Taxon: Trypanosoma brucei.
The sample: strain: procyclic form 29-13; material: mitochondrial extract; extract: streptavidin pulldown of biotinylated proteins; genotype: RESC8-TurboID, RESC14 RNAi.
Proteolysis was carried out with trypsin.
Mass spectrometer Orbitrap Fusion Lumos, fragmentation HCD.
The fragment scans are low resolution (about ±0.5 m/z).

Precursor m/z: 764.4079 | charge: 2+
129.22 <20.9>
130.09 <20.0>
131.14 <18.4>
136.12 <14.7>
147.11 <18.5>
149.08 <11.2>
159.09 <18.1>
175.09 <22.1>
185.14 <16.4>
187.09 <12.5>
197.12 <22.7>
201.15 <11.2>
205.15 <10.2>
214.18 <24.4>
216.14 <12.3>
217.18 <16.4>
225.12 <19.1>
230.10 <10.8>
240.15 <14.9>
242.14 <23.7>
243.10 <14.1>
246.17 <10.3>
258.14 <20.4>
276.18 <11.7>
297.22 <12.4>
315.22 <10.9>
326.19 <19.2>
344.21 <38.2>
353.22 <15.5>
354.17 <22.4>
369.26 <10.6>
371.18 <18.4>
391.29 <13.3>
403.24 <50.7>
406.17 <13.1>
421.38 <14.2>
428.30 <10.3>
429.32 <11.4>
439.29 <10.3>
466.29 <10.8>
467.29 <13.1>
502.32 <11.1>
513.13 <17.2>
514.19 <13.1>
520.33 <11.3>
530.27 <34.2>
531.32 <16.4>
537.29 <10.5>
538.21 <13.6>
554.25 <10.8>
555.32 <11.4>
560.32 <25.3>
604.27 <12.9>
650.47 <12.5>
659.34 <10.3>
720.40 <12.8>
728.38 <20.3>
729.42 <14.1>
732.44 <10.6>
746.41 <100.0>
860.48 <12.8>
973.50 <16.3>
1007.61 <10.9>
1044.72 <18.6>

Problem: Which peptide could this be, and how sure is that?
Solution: QLELALQQNVDEK
Conf.: 99%
Also possible: none

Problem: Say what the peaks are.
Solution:
147.11	y1
276.18	y2
391.29	y3
604.27	y5
732.44	y6
860.48	y7
973.50	y8
1044.72	y9
242.14	b2
371.18	b3
555.32	b5
258.14	y2-H2O
225.12	b2-NH3
353.22	b3-H2O
354.17	b3-NH3
466.29	b4-H2O
467.29	b4-NH3
537.29	b5-H2O
538.21	b5-NH3
650.47	b6-H2O
214.18	a2

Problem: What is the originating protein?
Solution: Dynein heavy chain, putative (Tb08.28L1.260, Q57YY8), residues 3477 to 3489.

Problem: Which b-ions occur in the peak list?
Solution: b2, b3 and b5.

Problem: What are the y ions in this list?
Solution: y1, y2, y3, y5, y6, y7, y8 and y9.